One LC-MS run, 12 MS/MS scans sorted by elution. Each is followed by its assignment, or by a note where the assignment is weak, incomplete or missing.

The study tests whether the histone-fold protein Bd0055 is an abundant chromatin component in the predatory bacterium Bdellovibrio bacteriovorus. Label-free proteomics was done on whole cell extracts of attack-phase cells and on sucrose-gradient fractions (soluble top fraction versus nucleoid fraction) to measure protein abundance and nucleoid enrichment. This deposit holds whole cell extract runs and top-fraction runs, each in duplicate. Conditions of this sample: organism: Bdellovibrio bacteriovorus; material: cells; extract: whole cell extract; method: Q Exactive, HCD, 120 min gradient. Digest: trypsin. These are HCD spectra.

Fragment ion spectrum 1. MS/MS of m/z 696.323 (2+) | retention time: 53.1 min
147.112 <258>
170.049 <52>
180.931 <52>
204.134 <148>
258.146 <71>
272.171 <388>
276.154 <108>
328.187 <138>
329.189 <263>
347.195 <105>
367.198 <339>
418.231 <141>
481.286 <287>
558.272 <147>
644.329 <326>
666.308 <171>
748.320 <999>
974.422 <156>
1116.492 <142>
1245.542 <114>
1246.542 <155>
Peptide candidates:
* ASGPQAVDPEAAEK, carrying a sodium ion in place of a proton (+21.982 Da) at an undetermined site (confidence 0.40)
Peak assignments: 147.11 is y1 | 258.15 is y2-H2O | 276.15 is y2 | 347.20 is y3 | 418.23 is y4 | 644.33 is y6 | 748.32 is b8 | 974.42 is b10 | 1116.49 is b12 | 1245.54 is b13 | 1246.54 is b13 13C

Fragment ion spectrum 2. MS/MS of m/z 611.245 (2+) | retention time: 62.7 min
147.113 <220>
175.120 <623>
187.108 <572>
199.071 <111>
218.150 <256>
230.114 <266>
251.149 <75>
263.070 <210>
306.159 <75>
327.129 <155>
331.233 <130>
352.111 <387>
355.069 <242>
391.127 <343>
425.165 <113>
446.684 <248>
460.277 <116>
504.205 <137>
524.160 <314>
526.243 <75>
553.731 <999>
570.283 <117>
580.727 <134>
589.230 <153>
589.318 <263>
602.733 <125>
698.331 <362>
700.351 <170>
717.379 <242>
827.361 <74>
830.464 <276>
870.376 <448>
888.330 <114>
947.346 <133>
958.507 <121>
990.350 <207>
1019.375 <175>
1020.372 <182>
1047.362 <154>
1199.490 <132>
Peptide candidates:
* DVDGDQTYMR with a sodium ion in place of a proton (+21.982 Da); the site is not settled (confidence 0.90)
Peak assignments: 175.12 is y1 | 187.11 is a2 | 230.11 is internal-QT | 306.16 is y2 | 352.11 is b3 | 391.13 is b4-H2O | 504.21 is y8 2+ | 524.16 is b5 | 553.73 is y9 2+ | 602.73 is prec-NH3 2+ | 698.33 is y5 | 870.38 is y7 | 990.35 is y8-NH3 | 1019.38 is a9 | 1020.37 is a9 13C | 1047.36 is b9

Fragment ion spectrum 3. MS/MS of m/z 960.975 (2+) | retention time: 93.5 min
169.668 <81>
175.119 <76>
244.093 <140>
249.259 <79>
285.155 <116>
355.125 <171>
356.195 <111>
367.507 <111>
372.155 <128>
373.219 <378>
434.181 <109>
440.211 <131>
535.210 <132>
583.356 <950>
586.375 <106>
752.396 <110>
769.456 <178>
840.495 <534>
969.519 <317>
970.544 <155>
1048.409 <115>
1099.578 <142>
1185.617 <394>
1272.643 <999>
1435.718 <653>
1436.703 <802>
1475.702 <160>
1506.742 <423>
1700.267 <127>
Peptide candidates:
* IGNEAYSSEEASVPLPTR picked at isotope +1 (confidence 0.99)
Matched intensity: 62%
Bond coverage: 10 of 17
Peak assignments: 175.12 is y1 | 244.09 is internal-NE | 285.16 is b3 | 356.20 is y3-NH3 | 373.22 is y3 | 583.36 is y5 | 769.46 is y7 | 840.50 is y8 | 1185.62 is y11 | 1272.64 is y12 | 1435.72 is y13 | 1506.74 is y14

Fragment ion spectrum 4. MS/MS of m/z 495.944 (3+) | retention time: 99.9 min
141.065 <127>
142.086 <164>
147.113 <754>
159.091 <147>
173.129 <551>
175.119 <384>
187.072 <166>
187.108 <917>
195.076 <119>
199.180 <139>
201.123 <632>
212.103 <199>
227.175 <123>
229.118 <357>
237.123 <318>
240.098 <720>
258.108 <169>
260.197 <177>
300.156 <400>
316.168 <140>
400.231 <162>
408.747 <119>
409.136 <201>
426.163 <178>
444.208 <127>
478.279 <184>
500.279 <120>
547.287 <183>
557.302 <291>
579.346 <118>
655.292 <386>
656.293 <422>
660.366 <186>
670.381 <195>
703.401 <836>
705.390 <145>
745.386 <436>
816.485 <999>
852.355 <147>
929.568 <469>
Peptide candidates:
* EQADLLLK(cm)QELK (confidence 0.70)
Peak assignments: 147.11 is y1 | 240.10 is b2-H2O | 258.11 is b2 | 260.20 is y2 | 300.16 is internal-ADL | 400.23 is y6-NH3 2+ | 408.75 is y6 2+ | 426.16 is b4-H2O | 444.21 is internal-K(cm)QE | 500.28 is y4-NH3 | 579.35 is y9 2+ | 670.38 is y11-NH3 2+ | 703.40 is y5 | 816.49 is y6 | 929.57 is y7

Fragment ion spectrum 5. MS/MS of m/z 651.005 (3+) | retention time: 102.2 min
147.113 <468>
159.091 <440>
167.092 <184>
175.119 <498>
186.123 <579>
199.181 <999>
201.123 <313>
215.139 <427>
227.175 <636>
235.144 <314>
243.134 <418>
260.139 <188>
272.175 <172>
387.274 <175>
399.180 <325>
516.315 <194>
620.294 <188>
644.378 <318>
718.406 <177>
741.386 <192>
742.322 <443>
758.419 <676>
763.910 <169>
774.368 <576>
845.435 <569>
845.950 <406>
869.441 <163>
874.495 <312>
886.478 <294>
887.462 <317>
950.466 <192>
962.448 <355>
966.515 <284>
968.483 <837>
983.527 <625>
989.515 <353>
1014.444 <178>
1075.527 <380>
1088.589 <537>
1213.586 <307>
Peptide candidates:
* ILFGH(cam)LDDPQNQELVR (confidence 0.70)
Peak assignments: 175.12 is y1 | 199.18 is a2 | 215.14 is internal-EL-CO | 227.18 is b2 | 243.13 is internal-EL | 387.27 is y3 | 399.18 is internal-FGH(cam) | 516.32 is y4 | 644.38 is y5 | 741.39 is y6-NH3 | 758.42 is y6 | 774.37 is b13-NH3 2+ | 869.44 is y7-NH3 | 886.48 is y7 | 950.47 is b8-H2O | 966.52 is y8-NH3 | 968.48 is b8 | 983.53 is y8 | 1213.59 is y10

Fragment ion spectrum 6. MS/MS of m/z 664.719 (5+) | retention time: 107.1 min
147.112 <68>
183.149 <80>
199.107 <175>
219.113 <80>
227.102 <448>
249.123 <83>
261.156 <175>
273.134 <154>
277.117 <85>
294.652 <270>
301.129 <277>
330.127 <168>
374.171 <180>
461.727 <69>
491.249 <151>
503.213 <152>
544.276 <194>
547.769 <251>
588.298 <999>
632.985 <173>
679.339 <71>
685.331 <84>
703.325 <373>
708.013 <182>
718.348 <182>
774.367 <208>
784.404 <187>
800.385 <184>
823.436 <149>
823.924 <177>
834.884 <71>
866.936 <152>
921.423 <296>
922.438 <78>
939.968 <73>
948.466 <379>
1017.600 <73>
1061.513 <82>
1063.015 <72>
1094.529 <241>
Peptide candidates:
* HYAEALNEHKLEPISYPEFEFADPTENK picked at isotope +1 (confidence 0.99)
Matched intensity: 69%
Bond coverage: 13 of 27
Peak assignments: 147.11 is y1 | 199.11 is internal-PT | 219.11 is internal-FA | 227.10 is internal-EP | 249.12 is internal-EF-CO | 261.16 is y2 | 273.13 is a2 | 277.12 is internal-EF | 294.65 is y5 2+ | 301.13 is b2 | 374.17 is internal-PEF | 491.25 is y4 | 503.21 is internal-PEFE | 588.30 is y5 | 685.33 is b6 | 703.33 is y6 | 708.01 is b18 3+ | 718.35 is b12 2+ | 774.37 is y7 | 866.94 is b15 2+ | 921.42 is y8 | 948.47 is b16 2+ | 1061.51 is b18 2+

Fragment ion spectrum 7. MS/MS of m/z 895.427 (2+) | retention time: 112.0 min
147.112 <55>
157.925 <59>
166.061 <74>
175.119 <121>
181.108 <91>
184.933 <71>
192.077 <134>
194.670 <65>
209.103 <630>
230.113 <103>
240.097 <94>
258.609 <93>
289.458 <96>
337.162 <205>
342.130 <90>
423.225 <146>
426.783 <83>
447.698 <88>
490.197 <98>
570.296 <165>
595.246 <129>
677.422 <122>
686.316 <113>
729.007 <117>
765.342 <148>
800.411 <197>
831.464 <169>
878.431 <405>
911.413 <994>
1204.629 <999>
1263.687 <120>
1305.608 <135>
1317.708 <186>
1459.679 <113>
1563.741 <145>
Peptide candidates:
* AHQEELGIPEDFFEK picked at isotope +1 (confidence 0.99)
Matched intensity: 49%
Bond coverage: 8 of 14
Peak assignments: 147.11 is y1 | 181.11 is a2 | 209.10 is b2 | 337.16 is b3 | 342.13 is internal-PED | 423.23 is y3 | 447.70 is y7-NH3 2+ | 570.30 is y4 | 595.25 is b5 | 765.34 is b7 | 878.43 is b8 | 911.41 is y7 | 1563.74 is y13-NH3

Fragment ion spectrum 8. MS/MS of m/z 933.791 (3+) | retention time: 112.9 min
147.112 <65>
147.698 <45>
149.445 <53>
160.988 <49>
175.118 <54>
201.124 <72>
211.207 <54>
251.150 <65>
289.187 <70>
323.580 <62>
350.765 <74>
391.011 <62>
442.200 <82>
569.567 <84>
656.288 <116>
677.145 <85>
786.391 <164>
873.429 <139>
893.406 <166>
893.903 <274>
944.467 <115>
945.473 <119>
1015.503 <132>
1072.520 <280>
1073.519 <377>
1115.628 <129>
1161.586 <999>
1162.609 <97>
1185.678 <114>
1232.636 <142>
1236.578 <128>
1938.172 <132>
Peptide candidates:
* LHVVEQGNTTVQADAYGAASPYFFGR picked at isotope +1 (confidence 0.90)
Matched intensity: 55%
Bond coverage: 7 of 25
Peak assignments: 175.12 is y1 | 201.12 is internal-TV | 251.15 is b2 | 786.39 is y6 | 873.43 is y7 | 944.47 is y8 | 945.47 is y8 13C | 1015.50 is y9 | 1072.52 is y10 | 1073.52 is y10 13C | 1161.59 is b11-NH3

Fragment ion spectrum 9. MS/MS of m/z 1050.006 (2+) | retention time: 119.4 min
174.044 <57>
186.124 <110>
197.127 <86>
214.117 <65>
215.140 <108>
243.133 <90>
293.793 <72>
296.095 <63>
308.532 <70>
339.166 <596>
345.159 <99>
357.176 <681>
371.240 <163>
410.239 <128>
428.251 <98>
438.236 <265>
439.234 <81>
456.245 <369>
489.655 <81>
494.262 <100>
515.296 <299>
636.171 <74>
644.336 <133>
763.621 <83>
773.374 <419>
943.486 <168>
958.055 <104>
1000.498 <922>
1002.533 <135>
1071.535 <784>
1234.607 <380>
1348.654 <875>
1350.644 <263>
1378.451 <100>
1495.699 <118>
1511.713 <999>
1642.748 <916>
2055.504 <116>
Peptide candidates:
* ELNVMYNYAGGIEEGSPVR picked at isotope +1 (confidence 0.99)
Matched intensity: 84%
Bond coverage: 13 of 18
Peak assignments: 186.12 is internal-NV-CO | 197.13 is internal-PV | 214.12 is internal-NV | 215.14 is a2 | 243.13 is b2 | 339.17 is b3-H2O | 345.16 is internal-NVM | 357.18 is b3 | 371.24 is y3 | 428.25 is a4 | 438.24 is b4-H2O | 456.25 is b4 | 515.30 is y5 | 644.34 is y6 | 773.37 is y7 | 943.49 is y9 | 1000.50 is y10 | 1071.54 is y11 | 1234.61 is y12 | 1348.65 is y13 | 1511.71 is y14 | 1642.75 is y15

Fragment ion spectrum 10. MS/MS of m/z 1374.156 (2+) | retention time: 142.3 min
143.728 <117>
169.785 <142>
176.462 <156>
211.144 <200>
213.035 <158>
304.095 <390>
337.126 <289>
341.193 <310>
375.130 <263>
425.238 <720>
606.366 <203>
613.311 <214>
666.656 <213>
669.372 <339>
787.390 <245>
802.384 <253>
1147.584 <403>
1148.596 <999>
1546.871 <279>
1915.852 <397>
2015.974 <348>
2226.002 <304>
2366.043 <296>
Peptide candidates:
* DMGAFPLVDFTEEFPAFYSQLHGK picked at isotope +1 (confidence 0.90)
Matched intensity: 53%
Bond coverage: 6 of 23
Peak assignments: 304.10 is b3 | 341.19 is y3 | 375.13 is b4 | 425.24 is internal-PLVD | 669.37 is y6 | 1147.58 is y10 | 1148.60 is y10 13C | 1915.85 is y16

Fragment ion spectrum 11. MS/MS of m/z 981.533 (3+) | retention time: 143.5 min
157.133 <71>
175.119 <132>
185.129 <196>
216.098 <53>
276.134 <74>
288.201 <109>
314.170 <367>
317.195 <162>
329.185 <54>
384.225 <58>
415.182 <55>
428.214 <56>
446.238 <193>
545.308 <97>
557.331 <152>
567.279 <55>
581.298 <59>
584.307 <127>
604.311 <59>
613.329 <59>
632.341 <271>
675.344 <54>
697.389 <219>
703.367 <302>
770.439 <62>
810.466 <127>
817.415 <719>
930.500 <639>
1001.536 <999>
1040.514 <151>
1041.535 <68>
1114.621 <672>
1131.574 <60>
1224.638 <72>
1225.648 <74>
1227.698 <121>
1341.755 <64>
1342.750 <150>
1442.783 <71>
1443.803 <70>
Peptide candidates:
* IAEINGVIDDLAFQTNLLALNASVEAAR picked at isotope +1 (confidence 0.90)
Matched intensity: 87%
Bond coverage: 19 of 27
Peak assignments: 157.13 is a2 | 175.12 is y1 | 185.13 is b2 | 216.10 is internal-TN | 276.13 is internal-FQ | 314.17 is b3 | 317.20 is y3 | 384.23 is internal-INGV | 415.18 is internal-DDLA | 428.21 is internal-AEIN | 446.24 is y4 | 545.31 is y5 | 581.30 is b6-NH3 | 632.34 is y6 | 697.39 is b7 | 703.37 is y7 | 810.47 is b8 | 817.42 is y8 | 930.50 is y9 | 1001.54 is y10 | 1040.51 is b10 | 1114.62 is y11 | 1224.64 is b12 | 1225.65 is b12 13C | 1227.70 is y12 | 1341.76 is y13 | 1342.75 is y13 13C | 1442.78 is y14

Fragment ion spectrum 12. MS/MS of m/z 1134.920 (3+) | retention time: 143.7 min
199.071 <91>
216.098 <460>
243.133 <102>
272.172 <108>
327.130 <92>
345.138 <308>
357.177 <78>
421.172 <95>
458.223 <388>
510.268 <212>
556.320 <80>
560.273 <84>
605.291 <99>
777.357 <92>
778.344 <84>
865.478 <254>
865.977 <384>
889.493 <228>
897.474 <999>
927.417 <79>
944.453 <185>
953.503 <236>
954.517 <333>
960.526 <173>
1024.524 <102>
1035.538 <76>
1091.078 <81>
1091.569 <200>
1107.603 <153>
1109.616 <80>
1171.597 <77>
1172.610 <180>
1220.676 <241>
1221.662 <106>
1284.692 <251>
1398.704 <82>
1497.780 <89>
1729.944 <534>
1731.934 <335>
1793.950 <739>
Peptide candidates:
* NTELFLNELEQYIPAGANVLFAHLM(ox)AGGVPR picked at isotope +2 (confidence 0.90)
Matched intensity: 79%
Bond coverage: 13 of 30
Peak assignments: 199.07 is b2-NH3 | 216.10 is b2 | 243.13 is internal-EL | 272.17 is y2 | 327.13 is b3-H2O | 345.14 is b3 | 357.18 is internal-LNE | 421.17 is internal-EQY | 458.22 is b4 | 510.27 is internal-PAGANV | 556.32 is y6 | 605.29 is b5 | 865.48 is y18-CH4SO 2+ | 865.98 is y18-CH4SO 2+ 13C | 889.49 is y9-CH4SO | 897.47 is y18 2+ | 944.45 is b8-NH3 | 953.50 is y9 | 1024.52 is y10 | 1035.54 is y20 2+ | 1091.08 is y21-NH3 2+ | 1107.60 is y11-CH4SO | 1171.60 is y11 | 1172.61 is y11 13C | 1284.69 is y12 | 1398.70 is y26 2+ | 1497.78 is y14 | 1729.94 is y18-CH4SO | 1793.95 is y18